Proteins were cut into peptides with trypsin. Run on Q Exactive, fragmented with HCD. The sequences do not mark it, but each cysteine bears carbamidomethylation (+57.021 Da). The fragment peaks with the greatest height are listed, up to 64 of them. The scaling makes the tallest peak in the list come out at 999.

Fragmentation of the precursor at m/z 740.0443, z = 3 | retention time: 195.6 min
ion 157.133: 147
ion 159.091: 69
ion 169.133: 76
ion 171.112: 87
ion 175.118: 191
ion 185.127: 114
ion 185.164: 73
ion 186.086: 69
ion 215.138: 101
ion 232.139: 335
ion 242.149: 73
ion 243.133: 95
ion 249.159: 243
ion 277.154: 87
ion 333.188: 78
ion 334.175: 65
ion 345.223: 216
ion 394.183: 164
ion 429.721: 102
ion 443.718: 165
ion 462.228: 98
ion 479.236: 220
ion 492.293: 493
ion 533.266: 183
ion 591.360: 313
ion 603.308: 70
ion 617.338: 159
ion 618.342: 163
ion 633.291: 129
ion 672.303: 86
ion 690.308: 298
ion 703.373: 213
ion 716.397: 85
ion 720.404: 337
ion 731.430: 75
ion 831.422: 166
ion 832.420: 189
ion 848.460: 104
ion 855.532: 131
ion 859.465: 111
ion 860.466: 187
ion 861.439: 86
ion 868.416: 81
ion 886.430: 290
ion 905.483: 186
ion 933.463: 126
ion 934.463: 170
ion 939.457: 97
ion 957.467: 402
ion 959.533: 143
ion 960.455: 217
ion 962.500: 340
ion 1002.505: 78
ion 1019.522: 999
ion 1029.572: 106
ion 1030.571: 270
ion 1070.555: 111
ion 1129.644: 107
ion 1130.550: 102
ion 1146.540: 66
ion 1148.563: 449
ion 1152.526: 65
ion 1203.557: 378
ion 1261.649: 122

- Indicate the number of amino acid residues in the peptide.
  The peptide is 22 residues long.

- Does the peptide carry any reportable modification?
  Yes; oxidation on M3.

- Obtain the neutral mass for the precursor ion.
  (m/z − 1.00728) × 3 = 2217.111 Da.

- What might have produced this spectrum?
  LGM[Oxidation]SDLGPVALEGGGQEVFLGR, very strong, 99%

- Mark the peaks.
  175.12  y1
232.14  y2
345.22  y3
492.29  y4
591.36  y5
720.40  y6
848.46  y7
905.48  y8
962.50  y9
1019.52  y10
1148.56  y11
1261.65  y12
171.11  b2
633.29  b6
690.31  b7
886.43  b9
957.47  b10
1070.56  b11
703.37  y6-NH3
1002.51  y10-NH3
1130.55  y11-H2O
672.30  b7-H2O
868.42  b9-H2O
939.46  b10-H2O
157.13  int(AL-CO)
185.13  int(AL)
186.09  int(GQ)
215.14  int(LE-CO)
243.13  int(LE)
Probably mixed in: VDGTSPYPTSYLTEGLAEASR [z=3] - y3 333.19, y4 462.23, y5 533.27, y9 933.46